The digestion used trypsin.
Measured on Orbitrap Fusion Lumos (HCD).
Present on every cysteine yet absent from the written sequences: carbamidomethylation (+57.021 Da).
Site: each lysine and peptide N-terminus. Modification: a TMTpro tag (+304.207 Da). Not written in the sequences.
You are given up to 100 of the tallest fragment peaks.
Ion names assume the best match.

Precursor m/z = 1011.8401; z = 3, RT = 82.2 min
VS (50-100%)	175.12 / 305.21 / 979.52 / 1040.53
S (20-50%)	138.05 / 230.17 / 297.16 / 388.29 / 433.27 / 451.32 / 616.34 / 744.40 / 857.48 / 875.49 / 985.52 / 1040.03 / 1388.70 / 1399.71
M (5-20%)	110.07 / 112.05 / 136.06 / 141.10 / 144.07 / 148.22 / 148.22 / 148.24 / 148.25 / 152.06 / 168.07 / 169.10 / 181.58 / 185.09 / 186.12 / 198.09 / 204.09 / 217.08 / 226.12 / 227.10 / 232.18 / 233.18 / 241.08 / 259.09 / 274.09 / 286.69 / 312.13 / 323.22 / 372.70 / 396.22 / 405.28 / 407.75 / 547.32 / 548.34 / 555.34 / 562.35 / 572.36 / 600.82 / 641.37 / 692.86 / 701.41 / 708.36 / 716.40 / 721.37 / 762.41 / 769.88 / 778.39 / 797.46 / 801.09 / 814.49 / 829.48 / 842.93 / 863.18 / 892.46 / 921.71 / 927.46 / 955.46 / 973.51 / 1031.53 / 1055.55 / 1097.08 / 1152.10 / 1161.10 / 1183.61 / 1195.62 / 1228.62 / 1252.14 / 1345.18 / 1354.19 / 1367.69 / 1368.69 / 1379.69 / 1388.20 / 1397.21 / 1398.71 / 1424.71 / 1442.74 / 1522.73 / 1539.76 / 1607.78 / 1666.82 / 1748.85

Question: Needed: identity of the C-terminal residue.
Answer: That is arginine (R).

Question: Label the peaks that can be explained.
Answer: y1 (175.12); y4 (572.36); y4^2 (286.69); y5 (701.41); y6 (814.49); y6^2 (407.75); y9^2 (600.82); y11^2 (692.86); y12^2 (721.37); y13^2 (778.39); y18^2 (1040.03); b1 (433.27); b2 (547.32); b5 (955.46); y4-NH3 (555.34); y6-NH3 (797.46); y8-NH3 (1055.55); y9-NH3 (1183.61); y11-NH3 (1367.69); y12-NH3 (1424.71); y13-NH3^2 (769.88); y14-NH3 (1666.82); y18-NH3^2 (1031.53); y20-NH3^2 (1152.10); y22-H3PO4^2 (1252.14); b3-H3PO4 (616.34); b4-H3PO4 (744.40); b5-H3PO4 (857.48); a1 (405.28); a5 (927.46); int(PAQ) (297.16); int(PAQV) (396.22); tag ion (305.21); y11-NH3+i (1368.69)

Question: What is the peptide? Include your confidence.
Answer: QNS[+79.9663]QLPAQVQNGPSQEELEIQRR 99%